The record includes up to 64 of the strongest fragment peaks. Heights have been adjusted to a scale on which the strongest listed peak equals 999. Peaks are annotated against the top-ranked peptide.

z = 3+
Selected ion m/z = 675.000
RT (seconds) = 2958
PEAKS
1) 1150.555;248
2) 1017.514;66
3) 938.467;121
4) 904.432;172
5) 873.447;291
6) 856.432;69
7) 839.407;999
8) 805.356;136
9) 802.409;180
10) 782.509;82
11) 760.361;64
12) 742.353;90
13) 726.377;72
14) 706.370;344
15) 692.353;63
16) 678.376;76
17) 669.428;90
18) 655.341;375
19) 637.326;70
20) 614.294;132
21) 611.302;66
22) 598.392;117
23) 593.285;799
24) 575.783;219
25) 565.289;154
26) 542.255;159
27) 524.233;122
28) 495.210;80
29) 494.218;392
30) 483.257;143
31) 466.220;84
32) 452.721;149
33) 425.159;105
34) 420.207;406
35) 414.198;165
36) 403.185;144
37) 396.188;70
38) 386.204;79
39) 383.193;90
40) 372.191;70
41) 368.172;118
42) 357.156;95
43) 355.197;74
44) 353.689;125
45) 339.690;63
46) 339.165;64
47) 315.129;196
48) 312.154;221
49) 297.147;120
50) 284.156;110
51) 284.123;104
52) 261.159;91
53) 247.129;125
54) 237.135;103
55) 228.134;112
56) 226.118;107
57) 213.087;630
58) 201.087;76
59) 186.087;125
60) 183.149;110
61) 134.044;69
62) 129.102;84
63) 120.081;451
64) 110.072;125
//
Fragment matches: 110.072 (Imm-H), 120.081 (Imm-F), 134.044 (y1), 186.087 (b3), 201.087 (internal AE), 213.087 (internal PD), 226.118 (internal PQ), 228.134 (internal VQ), 237.135 (internal HV), 247.129 (y2), 261.159 (internal IF), 284.123 (internal APD), 312.154 (internal PDV), 315.129 (b4), 357.156 (internal PQM), 368.172 (internal MHV), 383.193 (internal APDV), 386.204 (a5), 396.188 (b5-H2O), 414.198 (b5), 420.207 (y7^2), 483.257 (y4), 494.218 (internal PQMH), 542.255 (b6), 575.783 (y10^2), 593.285 (internal PQMHV), 611.302 (y11^2), 614.294 (y5), 637.326 (b7-H2O), 655.341 (b7), 706.370 (internal PQMHVI), 742.353 (y6), 802.409 (b8), 839.407 (y7), 873.447 (b9), 938.467 (y8), 1150.555 (y10)
Candidate peptides:
#1 GGAEVQIFAPDVPQMHVID	firm, 99%
Modified residues: none; Molecular formula: C90H139N23O28S; Intensity explained: 75%; Bond coverage: 14 of 18; Source protein: Glutamine amidotransferase-like class 1 domain-containing protein 3, mitochondrial (GATD3, P0DPI2); Protein positions: 73-91; Neutral mass: 2021.978 Da; Stretches of unproven order: G1-A3, P10-D11, H16-V17

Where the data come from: The sample under study is from Homo sapiens. Acquired with HCD fragmentation.